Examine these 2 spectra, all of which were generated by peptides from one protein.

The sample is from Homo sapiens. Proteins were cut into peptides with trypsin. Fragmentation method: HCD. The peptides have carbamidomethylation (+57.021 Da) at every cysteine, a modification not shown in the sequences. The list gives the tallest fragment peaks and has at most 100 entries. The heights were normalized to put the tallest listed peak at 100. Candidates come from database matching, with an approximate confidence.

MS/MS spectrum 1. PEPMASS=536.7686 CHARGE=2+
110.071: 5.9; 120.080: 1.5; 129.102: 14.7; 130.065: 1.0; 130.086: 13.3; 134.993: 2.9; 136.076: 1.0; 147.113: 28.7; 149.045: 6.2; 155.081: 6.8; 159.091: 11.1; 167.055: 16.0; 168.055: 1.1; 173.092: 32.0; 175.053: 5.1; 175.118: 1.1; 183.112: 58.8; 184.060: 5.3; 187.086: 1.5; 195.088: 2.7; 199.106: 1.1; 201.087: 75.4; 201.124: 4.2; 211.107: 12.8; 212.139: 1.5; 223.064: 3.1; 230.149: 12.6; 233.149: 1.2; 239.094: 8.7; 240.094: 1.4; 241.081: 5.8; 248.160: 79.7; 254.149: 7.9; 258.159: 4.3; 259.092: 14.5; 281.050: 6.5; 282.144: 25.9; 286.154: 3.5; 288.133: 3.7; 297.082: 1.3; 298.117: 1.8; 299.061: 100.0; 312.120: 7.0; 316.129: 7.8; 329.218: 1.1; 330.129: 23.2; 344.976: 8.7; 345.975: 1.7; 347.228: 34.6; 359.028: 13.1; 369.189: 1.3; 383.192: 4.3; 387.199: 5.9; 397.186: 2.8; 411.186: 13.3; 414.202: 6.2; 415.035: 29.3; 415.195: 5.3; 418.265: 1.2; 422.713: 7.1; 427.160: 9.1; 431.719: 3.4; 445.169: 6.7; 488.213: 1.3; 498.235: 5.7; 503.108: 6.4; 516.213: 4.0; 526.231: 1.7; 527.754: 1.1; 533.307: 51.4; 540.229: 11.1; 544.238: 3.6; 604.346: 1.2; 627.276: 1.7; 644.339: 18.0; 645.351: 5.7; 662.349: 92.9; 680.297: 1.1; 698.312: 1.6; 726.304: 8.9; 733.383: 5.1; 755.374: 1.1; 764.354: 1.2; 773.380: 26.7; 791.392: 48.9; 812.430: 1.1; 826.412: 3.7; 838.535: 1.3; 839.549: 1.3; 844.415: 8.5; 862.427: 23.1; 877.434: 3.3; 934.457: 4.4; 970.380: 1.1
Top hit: [Gln->pyro-Glu]-QVAEEWVTK - confident
Assignments: 129.102 y1-H2O; 130.086 y1-NH3; 147.113 y1; 159.091 imm(W); 173.092 internal AE-CO; 183.112 a2; 201.087 internal AE; 201.124 internal VT; 211.107 b2; 230.149 y2-H2O; 241.081 internal EE-H2O; 248.160 y2; 254.149 a3; 258.159 internal WV-CO; 259.092 internal EE; 282.144 b3; 286.154 internal WV; 288.133 internal EW-CO; 298.117 internal EW-H2O; 312.120 internal AEE-H2O; 316.129 internal EW; 329.218 y3-H2O; 330.129 internal AEE; 347.228 y3; 383.192 a4; 387.199 y6-H2O++; 397.186 internal EWV-H2O; 411.186 b4; 415.195 internal EWV; 422.713 y7-H2O++; 427.160 internal EEW-H2O; 431.719 y7++; 445.169 internal EEW; 533.307 y4; 540.229 b5; 544.238 internal EEWV; 644.339 y5-H2O; 662.349 y5; 698.312 a6; 726.304 b6; 773.380 y6-H2O; 791.392 y6; 844.415 y7-H2O; 862.427 y7

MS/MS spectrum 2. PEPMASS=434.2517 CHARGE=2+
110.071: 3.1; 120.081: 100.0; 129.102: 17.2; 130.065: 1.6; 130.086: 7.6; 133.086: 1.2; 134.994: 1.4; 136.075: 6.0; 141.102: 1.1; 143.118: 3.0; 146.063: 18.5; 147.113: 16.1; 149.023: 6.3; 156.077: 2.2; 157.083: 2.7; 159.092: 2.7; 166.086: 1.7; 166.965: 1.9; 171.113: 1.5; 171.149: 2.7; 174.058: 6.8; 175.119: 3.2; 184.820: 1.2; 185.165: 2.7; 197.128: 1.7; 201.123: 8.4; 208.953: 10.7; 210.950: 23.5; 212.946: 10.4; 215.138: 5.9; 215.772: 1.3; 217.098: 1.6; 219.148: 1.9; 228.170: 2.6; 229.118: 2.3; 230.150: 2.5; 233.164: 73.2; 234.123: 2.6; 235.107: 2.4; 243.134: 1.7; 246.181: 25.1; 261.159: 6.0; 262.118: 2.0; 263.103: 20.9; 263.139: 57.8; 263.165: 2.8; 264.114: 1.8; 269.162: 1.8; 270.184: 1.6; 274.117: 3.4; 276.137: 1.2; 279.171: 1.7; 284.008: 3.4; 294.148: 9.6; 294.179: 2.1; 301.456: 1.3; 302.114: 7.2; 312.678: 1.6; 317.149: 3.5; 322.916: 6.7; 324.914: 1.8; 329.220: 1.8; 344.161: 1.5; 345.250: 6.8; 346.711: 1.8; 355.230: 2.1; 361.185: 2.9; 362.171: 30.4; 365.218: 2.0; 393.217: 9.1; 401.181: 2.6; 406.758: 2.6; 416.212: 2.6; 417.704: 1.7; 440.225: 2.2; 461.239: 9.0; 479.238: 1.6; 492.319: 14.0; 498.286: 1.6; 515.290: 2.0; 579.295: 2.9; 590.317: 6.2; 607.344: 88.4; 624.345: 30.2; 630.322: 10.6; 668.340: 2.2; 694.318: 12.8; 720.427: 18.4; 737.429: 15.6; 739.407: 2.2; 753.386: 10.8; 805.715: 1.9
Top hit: FIN[Deamidated]FVVK - confident
Assignments: 120.081 imm(F); 129.102 y1-H2O; 130.086 y1-NH3; 147.113 y1; 201.123 internal IN[Deamidated]-CO; 228.170 y2-H2O; 229.118 internal IN[Deamidated]; 233.164 a2; 235.107 internal N[Deamidated]F-CO; 246.181 y2; 261.159 b2; 263.103 internal N[Deamidated]F; 345.250 y3; 362.171 internal N[Deamidated]FV; 461.239 internal N[Deamidated]FVV; 492.319 y4; 590.317 y5-NH3; 607.344 y5; 720.427 y6

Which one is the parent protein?
N-acetylneuraminate lyase (NPL, Q9BXD5).

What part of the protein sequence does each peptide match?
QVAEEWVTK (65-73), FINFVVK (252-258).

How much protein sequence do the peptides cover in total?
5% of the protein: 16 of 320 residues.